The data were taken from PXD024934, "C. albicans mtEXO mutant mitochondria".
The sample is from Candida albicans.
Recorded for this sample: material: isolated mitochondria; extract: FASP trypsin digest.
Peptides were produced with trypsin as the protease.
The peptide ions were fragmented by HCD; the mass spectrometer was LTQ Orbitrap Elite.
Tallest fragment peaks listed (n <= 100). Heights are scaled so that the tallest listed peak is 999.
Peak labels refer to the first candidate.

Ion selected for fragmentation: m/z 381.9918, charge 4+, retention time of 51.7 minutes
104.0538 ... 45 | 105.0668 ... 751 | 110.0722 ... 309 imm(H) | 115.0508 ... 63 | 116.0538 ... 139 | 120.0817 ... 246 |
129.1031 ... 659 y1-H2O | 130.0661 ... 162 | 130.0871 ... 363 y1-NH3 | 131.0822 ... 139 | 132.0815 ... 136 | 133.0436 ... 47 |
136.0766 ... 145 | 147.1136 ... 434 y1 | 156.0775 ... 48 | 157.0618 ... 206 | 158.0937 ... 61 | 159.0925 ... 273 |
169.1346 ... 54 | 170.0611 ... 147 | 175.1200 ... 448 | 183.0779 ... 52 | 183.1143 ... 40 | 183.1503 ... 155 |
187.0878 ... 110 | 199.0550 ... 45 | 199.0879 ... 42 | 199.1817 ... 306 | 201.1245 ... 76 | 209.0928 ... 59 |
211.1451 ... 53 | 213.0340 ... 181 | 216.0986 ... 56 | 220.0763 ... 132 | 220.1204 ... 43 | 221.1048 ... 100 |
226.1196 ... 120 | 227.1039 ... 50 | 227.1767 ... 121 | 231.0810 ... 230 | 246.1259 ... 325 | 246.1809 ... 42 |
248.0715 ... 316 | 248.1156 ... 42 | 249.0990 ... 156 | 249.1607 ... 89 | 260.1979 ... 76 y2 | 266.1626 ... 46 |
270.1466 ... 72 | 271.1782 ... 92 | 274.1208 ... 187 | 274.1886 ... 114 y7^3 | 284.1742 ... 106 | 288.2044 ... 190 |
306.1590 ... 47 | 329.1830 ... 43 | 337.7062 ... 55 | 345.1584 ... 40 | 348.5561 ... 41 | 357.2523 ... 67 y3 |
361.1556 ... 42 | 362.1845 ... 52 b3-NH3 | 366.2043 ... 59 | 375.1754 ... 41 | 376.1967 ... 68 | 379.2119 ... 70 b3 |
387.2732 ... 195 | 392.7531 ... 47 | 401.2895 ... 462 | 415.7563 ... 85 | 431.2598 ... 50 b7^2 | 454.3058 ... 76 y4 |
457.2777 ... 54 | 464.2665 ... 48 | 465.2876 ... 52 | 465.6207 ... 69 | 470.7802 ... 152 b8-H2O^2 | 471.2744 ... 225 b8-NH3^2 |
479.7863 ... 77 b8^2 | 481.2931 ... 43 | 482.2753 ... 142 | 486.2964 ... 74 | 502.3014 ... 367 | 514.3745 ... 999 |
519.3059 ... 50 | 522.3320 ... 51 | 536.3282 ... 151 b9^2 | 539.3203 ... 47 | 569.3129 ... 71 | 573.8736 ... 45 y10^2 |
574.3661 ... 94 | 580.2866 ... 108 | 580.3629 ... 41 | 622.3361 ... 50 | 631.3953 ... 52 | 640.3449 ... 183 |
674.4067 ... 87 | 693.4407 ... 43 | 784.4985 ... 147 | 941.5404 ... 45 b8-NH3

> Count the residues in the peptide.
13 residues.

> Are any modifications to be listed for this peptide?
Modifications to report: none.

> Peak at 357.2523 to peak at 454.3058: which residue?
Between the peaks lies a gap of 97.0535, matching proline (P), for which the residue mass is 97.0528.

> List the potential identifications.
LQHLVNRPLPPIK 99%

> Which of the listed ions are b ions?
b3, b7, b8 and b9.